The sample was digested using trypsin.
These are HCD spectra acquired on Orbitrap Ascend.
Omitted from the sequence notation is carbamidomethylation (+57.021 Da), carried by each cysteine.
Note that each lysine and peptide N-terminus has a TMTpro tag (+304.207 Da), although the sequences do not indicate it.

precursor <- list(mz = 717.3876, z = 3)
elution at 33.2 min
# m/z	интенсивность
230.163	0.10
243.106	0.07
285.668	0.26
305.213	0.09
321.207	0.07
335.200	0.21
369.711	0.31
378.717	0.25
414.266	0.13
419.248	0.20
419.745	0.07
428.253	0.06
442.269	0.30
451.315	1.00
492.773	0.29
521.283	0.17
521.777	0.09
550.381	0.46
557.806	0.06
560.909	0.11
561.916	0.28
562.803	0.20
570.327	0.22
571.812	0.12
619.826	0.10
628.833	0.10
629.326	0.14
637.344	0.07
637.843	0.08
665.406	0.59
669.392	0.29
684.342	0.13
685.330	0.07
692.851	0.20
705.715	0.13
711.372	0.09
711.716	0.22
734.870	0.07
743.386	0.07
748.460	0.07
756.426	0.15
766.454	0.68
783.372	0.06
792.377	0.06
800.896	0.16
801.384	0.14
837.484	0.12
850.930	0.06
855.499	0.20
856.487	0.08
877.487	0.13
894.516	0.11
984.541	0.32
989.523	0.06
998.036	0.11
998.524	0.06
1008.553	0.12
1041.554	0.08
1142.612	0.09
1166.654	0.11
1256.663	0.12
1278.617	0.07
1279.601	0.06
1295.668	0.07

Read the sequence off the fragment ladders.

The precursor ion at m/z 717.3876 carries charge 3+, so its neutral mass is 2149.141 Da.

y-ion ladder, read starting at the C-terminus, from H2O plus a proton (19.018):
y1 451.315: +432.297 = K(+304.21)
y2 550.381: +99.066 = V
y3 665.406: +115.025 = D
y4 766.454: +101.048 = T
y5 894.516: +128.062 = Q
y6 1008.553: +114.037 = N
y 1295.668: +287.115 = possibly T + W (order not shown)
Difference between MH+ and the last y ion: 854.48 = a gap, left open

b series read N-terminus first; origin at a proton (1.007):
b1 442.269: +441.262 = H with the terminal +304.21
b2 570.327: +128.058 = Q
b3 669.392: +99.065 = V
b4 756.426: +87.034 = S
b5 855.499: +99.073 = V
b6 984.541: +129.042 = E
b7 1041.554: +57.013 = G
b8 1142.612: +101.058 = T
b9 1256.663: +114.051 = N

Record: peptide HQVSVEGTNQTDVK, matched; mass 2149.162 Da, calculated.

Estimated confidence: confident, 99%
Fragment annotation:
243.106: internal-NQ
285.668: b2^2
305.213: tag ion
335.200: b3^2
369.711: b4-18^2
378.717: b4^2
419.248: b5-18^2
419.745: b5-17^2
428.253: b5^2
442.269: b1
451.315: y1
492.773: b6^2
521.283: b7^2
550.381: y2
562.803: b8-18^2
570.327: b2
571.812: b8^2
619.826: b9-18^2
628.833: b9^2
665.406: y3
669.392: b3
684.342: b10-17^2
692.851: b10^2
711.716: prec-17^3
734.870: b11-17^2
743.386: b11^2
748.460: y4-18
756.426: b4
766.454: y4
792.377: b12-17^2
800.896: b12^2
837.484: b5-18
855.499: b5
877.487: y5-17
894.516: y5
984.541: b6
1008.553: y6
1041.554: b7
1142.612: b8
1166.654: y8
1256.663: b9
1278.617: y9-17
1295.668: y9